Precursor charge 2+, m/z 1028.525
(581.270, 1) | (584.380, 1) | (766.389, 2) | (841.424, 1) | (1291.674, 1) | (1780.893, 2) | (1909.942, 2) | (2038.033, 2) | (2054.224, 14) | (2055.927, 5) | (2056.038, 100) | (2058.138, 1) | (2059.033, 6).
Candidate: GGSEHLGKPVFN[+0.9840]TVADAVEK, 70%; alternatively none of these, 30%
Precursor neutral mass: 2055.035 Da
Fragment ions: 581.270 b(6) | 766.389 b(8) | 841.424 b(17)++ | 1780.893 b(18) | 1909.942 b(19) | 2056.038 prec

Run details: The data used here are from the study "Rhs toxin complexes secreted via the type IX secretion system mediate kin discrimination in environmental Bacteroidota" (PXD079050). The sample under study is from Chryseobacterium nematophagum. Sample conditions: material: culture supernatant (secreted proteins); genotype: wild type; time: overnight culture; extract: TCA precipitation. Proteolysis: trypsin. Acquisition was done on timsTOF HT.